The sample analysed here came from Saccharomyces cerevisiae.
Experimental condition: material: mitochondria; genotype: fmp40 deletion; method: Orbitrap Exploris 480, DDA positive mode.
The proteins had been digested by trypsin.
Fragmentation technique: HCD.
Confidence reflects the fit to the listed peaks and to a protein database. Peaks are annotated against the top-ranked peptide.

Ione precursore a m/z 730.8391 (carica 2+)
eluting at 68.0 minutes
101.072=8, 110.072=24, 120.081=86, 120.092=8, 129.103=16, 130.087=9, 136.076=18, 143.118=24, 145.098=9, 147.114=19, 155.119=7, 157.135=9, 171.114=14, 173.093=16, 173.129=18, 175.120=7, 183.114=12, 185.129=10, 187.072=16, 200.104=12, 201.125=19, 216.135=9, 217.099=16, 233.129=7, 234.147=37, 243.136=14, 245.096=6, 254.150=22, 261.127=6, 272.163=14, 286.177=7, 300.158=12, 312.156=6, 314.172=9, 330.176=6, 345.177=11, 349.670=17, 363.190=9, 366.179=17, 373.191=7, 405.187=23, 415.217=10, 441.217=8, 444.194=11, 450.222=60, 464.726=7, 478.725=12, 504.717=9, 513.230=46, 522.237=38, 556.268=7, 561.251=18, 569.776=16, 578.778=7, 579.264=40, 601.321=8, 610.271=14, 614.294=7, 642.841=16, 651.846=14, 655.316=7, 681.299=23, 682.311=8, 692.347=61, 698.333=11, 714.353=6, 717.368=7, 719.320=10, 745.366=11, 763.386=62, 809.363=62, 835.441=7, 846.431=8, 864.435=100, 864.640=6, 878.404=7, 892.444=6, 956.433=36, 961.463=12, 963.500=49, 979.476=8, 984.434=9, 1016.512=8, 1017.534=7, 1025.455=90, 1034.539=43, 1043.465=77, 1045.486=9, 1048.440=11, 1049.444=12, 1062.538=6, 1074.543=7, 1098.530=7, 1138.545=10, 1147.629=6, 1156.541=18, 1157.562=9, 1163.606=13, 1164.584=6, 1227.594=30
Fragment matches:
y1 +K 147.114
y3 +FM[Oxidation] 441.217
y5 +YD 719.320
y8 +DDV 1048.440
b2 +EG 187.072
b3 +I 300.158
y1-H2O 129.103
y1-NH3 130.087
y5-CH4SO 655.316
y8-CH4SO 984.434
a3 272.163
immonium F 120.081
immonium Y 136.076
y8 M+1 1049.444
Possible peptides:
* EGILDDVYDFM[Oxidation]K | very likely
Calculated monoisotopic mass: 1459.6541 Da | Matched intensity: 13% | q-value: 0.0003 | From protein: Mitochondrial chaperone BCS1 (BCS1, P32839) | Protein positions: 236-247
Looks chimeric with: DLHPM[Oxidation]AQFSIAVTALESESK, 3+, precursor 730.70. Ions: y2 234.147, y3 363.190, b3 366.179, y4 450.222, y5 579.264, b5 610.271, y7 763.386, b7 809.363, y8 864.435, b8 956.433, y10 1034.539, b9 1043.465, y11 1147.629, b11 1227.594